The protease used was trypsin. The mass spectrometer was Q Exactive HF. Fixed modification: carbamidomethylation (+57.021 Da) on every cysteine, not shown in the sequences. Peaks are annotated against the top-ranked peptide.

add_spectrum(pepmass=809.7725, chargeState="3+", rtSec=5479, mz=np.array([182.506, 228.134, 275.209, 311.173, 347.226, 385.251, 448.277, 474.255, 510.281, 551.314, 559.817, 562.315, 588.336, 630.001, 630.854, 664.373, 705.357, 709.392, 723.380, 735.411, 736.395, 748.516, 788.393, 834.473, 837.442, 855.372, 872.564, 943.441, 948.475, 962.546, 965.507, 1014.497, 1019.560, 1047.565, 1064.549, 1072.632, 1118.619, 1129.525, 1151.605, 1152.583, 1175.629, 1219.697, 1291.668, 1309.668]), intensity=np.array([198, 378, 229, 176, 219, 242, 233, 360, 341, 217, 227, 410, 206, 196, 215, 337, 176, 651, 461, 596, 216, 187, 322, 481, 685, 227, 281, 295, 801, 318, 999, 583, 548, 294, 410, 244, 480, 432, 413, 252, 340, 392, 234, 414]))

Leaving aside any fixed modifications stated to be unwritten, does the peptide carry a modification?
No reportable modification.

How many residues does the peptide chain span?
Peptide length = 23 residues.

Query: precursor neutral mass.
Subtract 1.00728 from the m/z and multiply the result by 3: 2426.296 Da.

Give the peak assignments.
965.51: y8
948.48: y8-NH3
837.44: y7
709.39: y6
735.41: b7
1019.56: b10
834.47: b8
1118.62: b11
723.38: b15-NH3^2+
1309.67: y12
1151.61: y10
562.32: y5
228.13: b2
474.26: y8-H2O^2+
510.28: b10^2+
664.37: b6
962.55: b9
1047.57: y9-NH3
1291.67: y12-H2O
448.28: y4
559.82: b11^2+
347.23: y3
551.31: b11-NH3^2+
588.34: b12^2+
311.17: b3-H2O

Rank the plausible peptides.
LNTVVHAVQGVGTSVQQFNTSIK (prob. 99%)

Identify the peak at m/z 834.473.
The identity of the m/z 834.473 peak is b8: the first 8 residues (LNTVVHAV), charge 1+.

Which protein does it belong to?
DUF948 domain-containing protein (BATR1942_12700, A0ABN3ZBT0), residues 76 to 98.

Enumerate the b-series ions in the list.
b2, b6, b7, b8, b9, b10, b11 and b12.

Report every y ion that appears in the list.
y3, y4, y5, y6, y7, y8, y10 and y12.